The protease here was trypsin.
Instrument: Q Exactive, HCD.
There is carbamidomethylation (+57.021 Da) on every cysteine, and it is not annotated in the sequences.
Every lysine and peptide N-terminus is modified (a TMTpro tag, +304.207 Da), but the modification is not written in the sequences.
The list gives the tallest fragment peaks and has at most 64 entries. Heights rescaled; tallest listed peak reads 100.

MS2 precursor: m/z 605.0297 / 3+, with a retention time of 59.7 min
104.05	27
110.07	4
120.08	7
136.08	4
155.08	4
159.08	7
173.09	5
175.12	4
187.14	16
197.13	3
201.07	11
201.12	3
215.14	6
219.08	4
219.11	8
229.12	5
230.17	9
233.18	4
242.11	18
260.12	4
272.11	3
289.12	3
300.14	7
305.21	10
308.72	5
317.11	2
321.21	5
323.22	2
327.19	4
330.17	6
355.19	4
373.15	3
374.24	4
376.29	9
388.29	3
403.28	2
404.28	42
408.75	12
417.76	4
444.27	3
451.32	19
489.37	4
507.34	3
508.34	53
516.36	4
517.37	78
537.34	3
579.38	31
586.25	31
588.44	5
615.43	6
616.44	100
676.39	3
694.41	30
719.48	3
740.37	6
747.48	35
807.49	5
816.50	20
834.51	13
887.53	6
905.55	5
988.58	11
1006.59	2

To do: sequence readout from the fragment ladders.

The precursor, m/z 605.0297 with charge state 3+, has neutral mass 1812.067 Da.

y series, C-terminal residue first, counted from water plus a proton (19.018):
y1 451.32: +432.30 = K(+304.21)
y2 508.34: +57.02 = G
y3 579.38: +71.04 = A
y4 694.41: +115.03 = D
y5 807.49: +113.08 = L/I
Beyond the last y ion, up to the whole peptide (MH+): 1005.58 = a gap of unknown composition

b fragments, read from the N-terminus, starting with one proton (1.007):
b1 404.28: +403.27 = V with the terminal +304.21
b2 517.37: +113.09 = L/I
b3 616.44: +99.07 = V
b4 747.48: +131.04 = M
b5 834.51: +87.03 = S
b6 905.55: +71.04 = A
b7 1006.59: +101.04 = T

The matching peptide is VIVMSATLDAGK; 1812.068 Da is its calculated mass. The ladders do not distinguish L from I.

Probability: 99%
Annotation: immonium M 104.05, AT-H2O internal 155.08, SA internal 159.08, AT internal 173.09, TL-CO internal 187.14, TL-H2O internal 197.13, MS-H2O internal 201.07, LD-CO internal 201.12, TL internal 215.14, MS internal 219.08, LD internal 229.12, SAT-H2O internal 242.11, SAT internal 260.12, intact tag 305.21, TLD internal 330.17, a1+ 376.29, b1+ 404.28, y1+ 451.32, a2+ 489.37, y2+ 508.34, b2+ 517.37, y3+ 579.38, a3+ 588.44, b3+ 616.44, y4-H2O+ 676.39, y4+ 694.41, a4+ 719.48, b4+ 747.48, y5+ 807.49, b5-H2O+ 816.50, b5+ 834.51, b6-H2O+ 887.53, b6+ 905.55, b7-H2O+ 988.58, b7+ 1006.59